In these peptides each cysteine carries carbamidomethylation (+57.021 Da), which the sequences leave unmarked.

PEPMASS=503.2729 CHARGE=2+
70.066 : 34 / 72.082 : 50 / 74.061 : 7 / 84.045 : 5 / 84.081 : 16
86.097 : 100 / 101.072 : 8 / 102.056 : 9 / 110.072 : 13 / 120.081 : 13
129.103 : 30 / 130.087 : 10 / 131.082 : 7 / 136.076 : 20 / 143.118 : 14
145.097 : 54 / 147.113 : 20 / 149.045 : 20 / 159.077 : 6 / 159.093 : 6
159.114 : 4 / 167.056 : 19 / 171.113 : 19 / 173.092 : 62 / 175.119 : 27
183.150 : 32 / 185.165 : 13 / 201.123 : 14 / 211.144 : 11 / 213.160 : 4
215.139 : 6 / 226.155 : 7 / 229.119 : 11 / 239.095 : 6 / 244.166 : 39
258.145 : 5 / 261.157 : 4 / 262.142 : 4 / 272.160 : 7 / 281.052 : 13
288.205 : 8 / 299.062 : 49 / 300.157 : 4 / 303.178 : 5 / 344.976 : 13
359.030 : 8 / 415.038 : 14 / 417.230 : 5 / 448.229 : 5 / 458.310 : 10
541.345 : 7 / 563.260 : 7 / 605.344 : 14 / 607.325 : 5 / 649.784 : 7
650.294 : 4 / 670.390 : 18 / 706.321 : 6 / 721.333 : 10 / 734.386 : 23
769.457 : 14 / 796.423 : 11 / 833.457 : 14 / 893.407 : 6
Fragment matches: 72.082 imm V, 74.061 a1, 84.045 imm E-H2O, 86.097 imm L/I, 102.056 imm E, 143.118 AV-CO internal, 145.097 a2, 171.113 AV internal, 173.092 b2, 175.119 y1, 201.123 VE-CO internal, 229.119 VE internal, 244.166 a3, 272.160 b3, 288.205 y2, 300.157 AVE internal, 303.178 y5 2+, 417.230 y7 2+, 458.310 y4, 541.345 y5-CH4SO, 605.344 y5, 670.390 y6-CH4SO, 734.386 y6, 769.457 y7-CH4SO, 833.457 y7
Likeliest peptide: TAVEM(+15.99)GLLR
Conf.: 99%
Modified residues: oxidation on M5
Calculated mass: 1004.5325 Da
Mass error: -1.2 ppm
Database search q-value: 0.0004
Protein match: 6,7-dimethyl-8-ribityllumazine synthase (Esi_0036_0086, D8LLC7)
Taxon: Ectocarpus siliculosus
Neutral mass: 1004.531 Da

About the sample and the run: Sample species: Ectocarpus siliculosus. Experimental condition: strain: Ec32; material: histones from isolated nuclei; extract: acid-extracted histones, SDS-PAGE gel band, protease digest. The enzyme used for digestion was trypsin. For these measurements the instrument was Q Exactive HF-X and fragmentation was done by HCD.